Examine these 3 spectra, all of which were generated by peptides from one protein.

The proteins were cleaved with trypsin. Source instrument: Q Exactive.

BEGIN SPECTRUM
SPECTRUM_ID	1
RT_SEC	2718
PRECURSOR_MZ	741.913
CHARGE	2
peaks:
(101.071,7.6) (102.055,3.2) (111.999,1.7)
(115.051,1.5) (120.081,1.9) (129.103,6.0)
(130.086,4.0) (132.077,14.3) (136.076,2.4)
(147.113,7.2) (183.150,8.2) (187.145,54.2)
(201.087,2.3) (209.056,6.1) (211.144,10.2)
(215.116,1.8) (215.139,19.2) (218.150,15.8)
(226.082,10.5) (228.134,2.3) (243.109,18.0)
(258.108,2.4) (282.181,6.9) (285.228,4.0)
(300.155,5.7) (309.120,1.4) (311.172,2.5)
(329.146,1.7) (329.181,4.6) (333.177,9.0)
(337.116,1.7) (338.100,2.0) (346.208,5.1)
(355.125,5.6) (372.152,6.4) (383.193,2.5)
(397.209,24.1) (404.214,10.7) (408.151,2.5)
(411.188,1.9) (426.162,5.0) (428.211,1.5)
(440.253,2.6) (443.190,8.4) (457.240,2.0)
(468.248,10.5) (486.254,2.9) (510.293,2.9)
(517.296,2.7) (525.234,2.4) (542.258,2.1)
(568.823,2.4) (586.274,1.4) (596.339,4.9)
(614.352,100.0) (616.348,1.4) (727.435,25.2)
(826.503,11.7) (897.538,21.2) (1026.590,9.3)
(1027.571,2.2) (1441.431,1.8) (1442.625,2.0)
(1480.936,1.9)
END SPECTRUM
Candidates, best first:
1. TLNQEAVIPLADAK (99%)
What each peak is: 614.352 (y6); 187.145 (a2); 727.435 (y7); 397.209 (internal-PLAD); 897.538 (y9); 215.139 (b2); 243.109 (internal-NQ); 218.150 (y2); 826.503 (y8); 404.214 (y4); 468.248 (internal-PLADA); 211.144 (internal-IP); 1026.590 (y10); 333.177 (y3); 443.190 (internal-NQEA); 183.150 (internal-IP-CO); 101.071 (immonium Q); 147.113 (y1); 282.181 (internal-PLA); 372.152 (internal-NQE); 129.103 (y1-H2O); 300.155 (internal-EAV); 596.339 (y6-H2O); 329.181 (b3); 130.086 (y1-NH3); 102.055 (immonium E); 517.296 (y5); 311.172 (b3-H2O); 568.823 (y11-H2O++); 258.108 (internal-QE); 228.134 (internal-LN); 201.087 (internal-EA); 457.240 (b4); 329.146 (internal-QEA); 428.211 (internal-QEAV)

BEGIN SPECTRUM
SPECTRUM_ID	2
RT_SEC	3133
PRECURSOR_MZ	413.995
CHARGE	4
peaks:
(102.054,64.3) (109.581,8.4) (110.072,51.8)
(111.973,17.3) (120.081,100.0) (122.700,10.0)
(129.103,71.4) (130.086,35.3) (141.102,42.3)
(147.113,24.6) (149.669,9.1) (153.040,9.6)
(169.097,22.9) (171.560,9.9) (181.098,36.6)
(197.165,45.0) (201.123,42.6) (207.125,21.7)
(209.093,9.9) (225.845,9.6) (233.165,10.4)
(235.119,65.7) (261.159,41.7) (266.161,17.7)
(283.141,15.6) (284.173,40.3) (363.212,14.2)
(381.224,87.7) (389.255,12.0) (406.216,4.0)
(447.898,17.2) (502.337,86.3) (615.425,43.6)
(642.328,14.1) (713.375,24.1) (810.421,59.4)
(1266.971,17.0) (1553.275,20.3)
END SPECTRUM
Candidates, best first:
1. KLFLLVEPANFPHK (99%)
What each peak is: 120.081 (immonium F); 381.224 (y3); 502.337 (b4); 129.103 (y1-H2O); 235.119 (internal-PH); 102.054 (immonium E); 810.421 (y7); 110.072 (immonium H); 615.425 (b5); 141.102 (internal-PA-CO); 261.159 (internal-LF); 284.173 (y2); 130.086 (y1-NH3); 147.113 (y1); 713.375 (y6); 169.097 (internal-PA); 207.125 (internal-PH-CO); 266.161 (y2-H2O); 283.141 (internal-PAN); 363.212 (y3-H2O); 642.328 (y5); 389.255 (b3); 233.165 (internal-LF-CO)

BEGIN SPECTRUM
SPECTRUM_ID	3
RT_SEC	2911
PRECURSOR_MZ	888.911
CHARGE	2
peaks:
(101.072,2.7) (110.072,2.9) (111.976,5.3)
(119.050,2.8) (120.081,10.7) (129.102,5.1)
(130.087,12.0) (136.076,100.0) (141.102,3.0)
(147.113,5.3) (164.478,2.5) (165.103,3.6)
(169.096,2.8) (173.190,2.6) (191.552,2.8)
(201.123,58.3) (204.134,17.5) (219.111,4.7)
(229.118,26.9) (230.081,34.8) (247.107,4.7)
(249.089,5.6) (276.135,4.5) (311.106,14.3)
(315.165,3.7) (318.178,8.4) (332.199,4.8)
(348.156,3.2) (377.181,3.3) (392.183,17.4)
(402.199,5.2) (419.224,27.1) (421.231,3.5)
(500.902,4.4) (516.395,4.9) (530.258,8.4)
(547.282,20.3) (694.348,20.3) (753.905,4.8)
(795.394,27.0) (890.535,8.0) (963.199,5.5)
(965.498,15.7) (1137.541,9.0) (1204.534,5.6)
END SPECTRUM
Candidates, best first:
1. DIYM(+15.99)TGDGLTFQTNGK (99%)
What each peak is: 136.076 (immonium Y); 201.123 (a2); 419.224 (y4); 795.394 (y7); 229.118 (b2); 547.282 (y5); 694.348 (y6); 204.134 (y2); 392.183 (b3); 965.498 (y9); 311.106 (internal-YM(+15.99)); 130.087 (y1-NH3); 120.081 (immonium F); 1137.541 (y11); 530.258 (y5-NH3); 318.178 (y3); 249.089 (internal-M(+15.99)T); 147.113 (y1); 402.199 (y4-NH3); 129.102 (y1-H2O); 276.135 (internal-FQ); 377.181 (internal-TFQ); 101.072 (immonium Q)

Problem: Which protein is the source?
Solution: Uncharacterized protein (TPE_2369, S6A1Q5, Treponema pedis).

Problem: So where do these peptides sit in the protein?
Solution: DIYMTGDGLTFQTNGK (49-64), KLFLLVEPANFPHK (65-78), TLNQEAVIPLADAK (153-166).

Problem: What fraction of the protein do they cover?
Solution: 44/185 residues (24%).